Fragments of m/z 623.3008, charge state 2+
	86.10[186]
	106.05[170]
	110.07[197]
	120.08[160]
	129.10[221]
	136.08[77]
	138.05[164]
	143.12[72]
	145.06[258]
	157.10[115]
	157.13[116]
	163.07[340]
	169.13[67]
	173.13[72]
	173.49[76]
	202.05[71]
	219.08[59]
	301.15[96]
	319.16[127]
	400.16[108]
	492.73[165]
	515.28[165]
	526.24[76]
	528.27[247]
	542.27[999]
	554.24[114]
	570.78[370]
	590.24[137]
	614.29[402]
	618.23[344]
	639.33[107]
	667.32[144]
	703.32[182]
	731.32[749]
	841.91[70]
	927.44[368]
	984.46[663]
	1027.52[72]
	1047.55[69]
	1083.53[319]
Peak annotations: 106.05 is y1, 163.07 is y2, 319.16 is y4, 515.28 is y6, 1027.52 is y10, 219.08 is b2, 618.23 is b5, 731.32 is b6, 927.44 is b8, 984.46 is b9, 492.73 is b9++, 1083.53 is b10, 542.27 is b10++, 570.78 is b11++, 145.06 is y2-H2O, 301.15 is y4-H2O, 554.24 is b5-CH4SO, 667.32 is b6-CH4SO, 590.24 is a5, 703.32 is a6, 614.29 is precursor-H2O++, 129.10 is internal VG-CO, 157.10 is internal VG, 400.16 is internal FDH, 86.10 is immonium L/I, 110.07 is immonium H, 120.08 is immonium F
Assignment: AM(ox)FDHIPVGVGS, near certain
Mods: oxidation on M2
Elemental formula: C55H84N14O17S
Calculated monoisotopic mass: 1244.5860 Da
Precursor mass error: +0.9 ppm
Explained intensity: 85%
Protein: RNA-splicing ligase RtcB homolog (RTCB, Q9Y3I0)
Position in protein: 146-157
Precursor neutral mass: 1244.587 Da
Order not fixed by the main ion series: A1-M2, F3-H5, P7-V8

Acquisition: The material is from Homo sapiens. Proteolytic digestion was not part of the sample preparation. These are HCD spectra acquired on Orbitrap Fusion.